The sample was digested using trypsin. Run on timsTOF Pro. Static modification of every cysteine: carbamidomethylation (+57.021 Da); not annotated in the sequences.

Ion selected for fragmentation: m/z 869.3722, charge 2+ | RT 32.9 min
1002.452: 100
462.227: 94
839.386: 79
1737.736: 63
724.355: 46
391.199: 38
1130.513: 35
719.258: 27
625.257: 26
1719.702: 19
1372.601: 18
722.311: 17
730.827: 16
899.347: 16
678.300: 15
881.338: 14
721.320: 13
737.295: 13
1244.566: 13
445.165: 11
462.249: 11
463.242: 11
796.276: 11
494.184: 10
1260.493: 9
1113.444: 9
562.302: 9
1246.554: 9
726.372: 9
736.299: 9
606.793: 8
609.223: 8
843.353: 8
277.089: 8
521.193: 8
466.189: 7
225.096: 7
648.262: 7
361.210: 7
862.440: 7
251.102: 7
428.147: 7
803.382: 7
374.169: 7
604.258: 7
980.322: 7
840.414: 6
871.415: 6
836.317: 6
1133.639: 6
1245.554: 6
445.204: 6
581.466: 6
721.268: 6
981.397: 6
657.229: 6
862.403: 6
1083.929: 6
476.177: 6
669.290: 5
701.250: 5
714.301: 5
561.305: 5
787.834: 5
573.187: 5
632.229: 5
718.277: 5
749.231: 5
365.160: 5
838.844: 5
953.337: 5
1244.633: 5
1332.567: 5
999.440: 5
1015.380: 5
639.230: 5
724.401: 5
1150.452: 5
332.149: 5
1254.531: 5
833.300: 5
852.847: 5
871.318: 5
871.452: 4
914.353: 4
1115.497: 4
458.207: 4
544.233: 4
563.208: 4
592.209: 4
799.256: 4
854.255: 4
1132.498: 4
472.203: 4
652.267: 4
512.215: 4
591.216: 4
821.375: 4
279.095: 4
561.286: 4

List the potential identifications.
YDSQNQYDYVASER - 99%

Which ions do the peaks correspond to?
m/z 391.199: y3 +SER
m/z 462.227: y4 +A
m/z 561.305: y5 +V
m/z 724.355: y6 +Y
m/z 839.386: y7 +D
m/z 1002.452: y8 +Y
m/z 1130.513: y9 +Q
m/z 1244.566: y10 +N
m/z 1372.601: y11 +Q
m/z 787.834: y13++ +DS
m/z 279.095: b2 +YD
m/z 494.184: b4 +SQ
m/z 736.299: b6 +NQ
m/z 899.347: b7 +Y
m/z 374.169: y3-NH3
m/z 445.204: y4-NH3
m/z 821.375: y7-H2O
m/z 678.300: y11-NH3++
m/z 721.320: y12-H2O++
m/z 476.177: b4-H2O
m/z 591.216: b5-NH3
m/z 718.277: b6-H2O
m/z 719.258: b6-NH3
m/z 881.338: b7-H2O
m/z 251.102: a2
m/z 466.189: a4
m/z 1737.736: precursor
m/z 445.165: internal DSQN
m/z 521.193: internal NQYD

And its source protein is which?
Deoxyribonuclease (dnase1l1, A0A8K9V9I2, Oncorhynchus mykiss), residues 82 to 95.